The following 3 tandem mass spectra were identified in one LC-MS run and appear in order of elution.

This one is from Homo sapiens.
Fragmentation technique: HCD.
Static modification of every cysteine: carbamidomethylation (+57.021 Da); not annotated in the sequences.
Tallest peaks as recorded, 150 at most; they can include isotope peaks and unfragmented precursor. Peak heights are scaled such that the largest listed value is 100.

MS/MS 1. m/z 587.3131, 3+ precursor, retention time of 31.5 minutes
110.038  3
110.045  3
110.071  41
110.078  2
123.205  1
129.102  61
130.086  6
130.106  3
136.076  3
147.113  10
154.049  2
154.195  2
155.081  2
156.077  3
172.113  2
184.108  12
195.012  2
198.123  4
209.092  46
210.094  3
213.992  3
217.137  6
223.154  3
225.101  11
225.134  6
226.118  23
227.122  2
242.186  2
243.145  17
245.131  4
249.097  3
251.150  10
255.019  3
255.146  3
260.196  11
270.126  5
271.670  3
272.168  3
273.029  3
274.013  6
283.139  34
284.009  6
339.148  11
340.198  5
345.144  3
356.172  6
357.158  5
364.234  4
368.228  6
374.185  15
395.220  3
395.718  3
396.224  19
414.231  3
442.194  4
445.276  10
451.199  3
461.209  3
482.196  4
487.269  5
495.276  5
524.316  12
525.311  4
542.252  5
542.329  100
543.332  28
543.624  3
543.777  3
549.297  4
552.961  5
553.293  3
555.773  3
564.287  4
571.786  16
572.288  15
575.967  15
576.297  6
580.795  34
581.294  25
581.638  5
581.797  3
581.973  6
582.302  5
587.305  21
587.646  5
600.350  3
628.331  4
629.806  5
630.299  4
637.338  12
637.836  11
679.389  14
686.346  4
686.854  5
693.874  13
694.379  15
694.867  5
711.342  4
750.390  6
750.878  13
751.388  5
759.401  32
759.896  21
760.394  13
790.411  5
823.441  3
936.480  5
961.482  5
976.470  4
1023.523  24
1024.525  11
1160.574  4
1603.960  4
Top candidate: [Carbamyl]-AKMLLHSEQHPGQLK (secure, 99%)
Precursor error: -1.4 ppm | Order taken from the database: E8-Q9
Fragment matches: [(542.329, "y5"), (129.102, "y1-H2O"), (110.071, "Imm-H"), (283.139, "PGQ internal"), (580.795, "y10++"), (759.401, "y13++"), (543.332, "y5 iso1"), (581.294, "y10++ iso1"), (1023.523, "y9"), (226.118, "b2-NH3"), (759.896, "y13++ iso1"), (396.224, "PGQL internal"), (243.145, "b2"), (571.786, "y10-H2O++"), (572.288, "y10-H2O++ iso1"), (374.185, "b3"), (694.379, "y12++ iso1"), (679.389, "y6"), (693.874, "y12++"), (760.394, "y13++ iso2"), (750.878, "b13++"), (637.338, "y11++"), (637.836, "y11++ iso1"), (260.196, "y2"), (1024.525, "y9 iso1"), (445.276, "y4"), (147.113, "y1"), (251.150, "LH internal"), (130.086, "y1-NH3"), (581.973, "precursor-NH3+++ iso1"), (356.172, "b3-H2O"), (217.137, "ML-CO internal"), (750.390, "y13-H2O++"), (225.134, "b2-H2O"), (581.638, "precursor-NH3+++"), (936.480, "y8"), (340.198, "y6++"), (495.276, "MLLH internal"), (582.302, "precursor-NH3+++ iso2"), (357.158, "b3-NH3"), (790.411, "y7-NH3"), (487.269, "b4"), (686.854, "b12++"), (245.131, "ML internal"), (549.297, "y14+++"), (628.331, "y11-H2O++"), (482.196, "HSEQ internal"), (1160.574, "y10"), (364.234, "LLH internal"), (525.311, "y5-NH3"), (600.350, "b5"), (581.797, "y10++ iso2"), (271.670, "y5++"), (223.154, "LH-CO internal"), (395.718, "y7-NH3++"), (823.441, "y14++"), (130.106, "y1-H2O iso1"), (242.186, "y2-H2O"), (155.081, "PG internal"), (227.122, "b2-NH3 iso1")]

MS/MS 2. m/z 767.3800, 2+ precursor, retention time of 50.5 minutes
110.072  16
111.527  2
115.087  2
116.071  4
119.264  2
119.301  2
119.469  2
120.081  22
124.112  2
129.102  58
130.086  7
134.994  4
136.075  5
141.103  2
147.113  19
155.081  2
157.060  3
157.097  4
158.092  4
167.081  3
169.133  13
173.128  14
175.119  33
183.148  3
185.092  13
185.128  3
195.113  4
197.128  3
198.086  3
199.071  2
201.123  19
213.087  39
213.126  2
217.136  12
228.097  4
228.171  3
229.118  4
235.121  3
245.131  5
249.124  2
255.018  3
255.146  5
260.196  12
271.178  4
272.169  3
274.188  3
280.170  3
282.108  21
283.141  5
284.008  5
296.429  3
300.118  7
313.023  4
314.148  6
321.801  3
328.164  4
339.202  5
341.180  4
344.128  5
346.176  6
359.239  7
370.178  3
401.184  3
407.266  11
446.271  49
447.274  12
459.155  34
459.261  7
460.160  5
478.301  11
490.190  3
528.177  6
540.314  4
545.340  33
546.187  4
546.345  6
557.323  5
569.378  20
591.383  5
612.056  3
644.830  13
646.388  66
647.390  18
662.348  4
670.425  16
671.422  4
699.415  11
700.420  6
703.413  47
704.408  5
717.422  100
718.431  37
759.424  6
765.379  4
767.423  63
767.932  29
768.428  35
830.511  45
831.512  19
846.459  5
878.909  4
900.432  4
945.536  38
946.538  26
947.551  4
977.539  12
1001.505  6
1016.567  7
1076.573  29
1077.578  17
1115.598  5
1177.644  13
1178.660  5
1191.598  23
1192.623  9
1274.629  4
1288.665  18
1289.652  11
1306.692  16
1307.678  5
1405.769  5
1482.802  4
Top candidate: ASSPDMDLATVSALR (secure, 99%)
Precursor error: -3.3 ppm | Order taken from the database: A1-S3, A13-L14
Fragment matches: [(717.422, "y7"), (646.388, "y6"), (446.271, "y4"), (830.511, "y8"), (213.087, "PD internal"), (945.536, "y9"), (718.431, "y7 iso1"), (459.155, "PDMD internal"), (175.119, "y1"), (545.340, "y5"), (1076.573, "y10"), (946.538, "y9 iso1"), (1191.598, "y11"), (282.108, "SPD-H2O internal"), (201.123, "TV internal"), (831.512, "y8 iso1"), (1288.665, "y12"), (647.390, "y6 iso1"), (1077.578, "y10 iso1"), (173.128, "TV-CO internal"), (644.830, "y12++"), (185.092, "SP internal"), (447.274, "y4 iso1"), (699.415, "y7-H2O"), (359.239, "y3"), (300.118, "SPD internal"), (700.420, "y7-H2O iso1"), (546.345, "y5 iso1"), (344.128, "PDM internal"), (460.160, "PDMD internal iso1"), (229.118, "DL internal"), (228.097, "b3-H2O"), (157.097, "SP-CO internal"), (158.092, "y1-NH3"), (271.178, "y2-NH3"), (167.081, "SP-H2O internal"), (185.128, "LA internal")]

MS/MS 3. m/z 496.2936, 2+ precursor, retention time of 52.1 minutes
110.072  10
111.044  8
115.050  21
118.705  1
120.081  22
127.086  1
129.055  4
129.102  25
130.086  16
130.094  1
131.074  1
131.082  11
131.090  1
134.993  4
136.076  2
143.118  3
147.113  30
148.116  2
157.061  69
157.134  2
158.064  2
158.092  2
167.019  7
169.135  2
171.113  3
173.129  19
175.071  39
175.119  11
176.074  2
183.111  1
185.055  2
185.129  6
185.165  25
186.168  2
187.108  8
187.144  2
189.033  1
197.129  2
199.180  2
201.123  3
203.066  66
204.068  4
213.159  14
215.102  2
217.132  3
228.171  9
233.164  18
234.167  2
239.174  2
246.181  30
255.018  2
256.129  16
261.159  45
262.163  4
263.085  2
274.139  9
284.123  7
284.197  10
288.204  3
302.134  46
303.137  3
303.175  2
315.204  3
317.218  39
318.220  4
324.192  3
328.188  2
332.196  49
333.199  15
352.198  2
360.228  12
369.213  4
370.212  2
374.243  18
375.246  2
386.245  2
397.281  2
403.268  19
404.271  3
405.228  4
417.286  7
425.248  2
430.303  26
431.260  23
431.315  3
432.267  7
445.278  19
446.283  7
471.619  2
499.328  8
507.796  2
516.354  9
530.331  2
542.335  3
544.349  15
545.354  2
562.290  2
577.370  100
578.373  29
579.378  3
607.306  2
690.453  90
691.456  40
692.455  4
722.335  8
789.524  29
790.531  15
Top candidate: SDVLFLAVK (secure, 99%)
Precursor error: -2.4 ppm | Order taken from the database: S1-D2
Fragment matches: [(577.370, "y5"), (690.453, "y6"), (203.066, "b2"), (332.196, "FLA internal"), (302.134, "b3"), (261.159, "LF internal"), (691.456, "y6 iso1"), (175.071, "a2"), (317.218, "y3"), (147.113, "y1"), (246.181, "y2"), (789.524, "y7"), (578.373, "y5 iso1"), (430.303, "y4"), (185.165, "VL-CO internal"), (129.102, "y1-H2O"), (120.081, "Imm-F"), (445.278, "LFLA internal"), (233.164, "LF-CO internal"), (374.243, "LFL internal"), (130.086, "y1-NH3"), (790.531, "y7 iso1"), (333.199, "FLA internal iso1"), (213.159, "VL internal"), (360.228, "VLF internal"), (284.197, "LAV internal"), (274.139, "a3"), (228.171, "y2-H2O"), (187.108, "DV-CO internal"), (446.283, "LFLA internal iso1"), (284.123, "b3-H2O"), (185.129, "LA internal"), (318.220, "y3 iso1"), (262.163, "LF internal iso1"), (692.455, "y6 iso2"), (204.068, "b2 iso1"), (303.137, "b3 iso1"), (171.113, "AV internal"), (579.378, "y5 iso2"), (143.118, "AV-CO internal"), (215.102, "DV internal"), (234.167, "LF-CO internal iso1"), (328.188, "DVL internal"), (375.246, "LFL internal iso1"), (562.290, "b5"), (186.168, "VL-CO internal iso1"), (185.055, "b2-H2O"), (148.116, "y1 iso1"), (176.074, "a2 iso1"), (157.134, "LA-CO internal")]